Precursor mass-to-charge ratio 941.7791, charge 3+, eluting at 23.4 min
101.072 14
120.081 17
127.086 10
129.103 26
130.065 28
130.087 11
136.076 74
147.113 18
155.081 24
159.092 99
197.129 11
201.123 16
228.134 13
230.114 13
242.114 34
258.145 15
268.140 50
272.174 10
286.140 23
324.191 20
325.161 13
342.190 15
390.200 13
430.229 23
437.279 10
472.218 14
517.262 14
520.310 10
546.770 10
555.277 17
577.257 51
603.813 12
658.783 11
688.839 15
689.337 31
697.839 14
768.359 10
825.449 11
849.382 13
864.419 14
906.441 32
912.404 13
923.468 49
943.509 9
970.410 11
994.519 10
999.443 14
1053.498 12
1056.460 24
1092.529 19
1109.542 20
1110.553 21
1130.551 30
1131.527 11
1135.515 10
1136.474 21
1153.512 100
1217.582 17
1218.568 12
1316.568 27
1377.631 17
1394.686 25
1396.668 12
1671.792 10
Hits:
1. (cam)-QRPGQGLEWIGDIYPGSGSTNYNEK, probability 0.35
2. QRPGQGLE(cam)WIGDIYPGSGSTNYNEK, probability 0.15
Positional isomers that this scan does not fully resolve.
Fragment ions, assuming the first: 101.072 -> imm. Q, 127.086 -> internal-PG-CO, 129.103 -> y1-H2O, 130.087 -> y1-NH3, 136.076 -> imm. Y, 147.113 -> y1, 155.081 -> internal-PG, 159.092 -> imm. W, 242.114 -> internal-PGS, 258.145 -> y2-H2O, 286.140 -> internal-IGD, 325.161 -> b2-NH3, 342.190 -> b2, 390.200 -> y3, 472.218 -> internal-WIGD, 546.770 -> b9-NH3++, 555.277 -> b9++, 577.257 -> y11++, 658.783 -> y12++, 688.839 -> b12-H2O++, 689.337 -> b12-NH3++, 697.839 -> b12++, 768.359 -> y6, 849.382 -> y16-NH3++, 906.441 -> b8-NH3, 912.404 -> y8, 923.468 -> b8, 999.443 -> y9, 1056.460 -> y10, 1092.529 -> b9-NH3, 1109.542 -> b9, 1110.553 -> b9 13C, 1135.515 -> y11-H2O, 1136.474 -> y11-NH3, 1153.512 -> y11, 1217.582 -> b22++, 1316.568 -> y12, 1377.631 -> b12-NH3, 1394.686 -> b12

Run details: The proteins had been digested by trypsin. MS instrument: Q Exactive HF | fragmentation: HCD.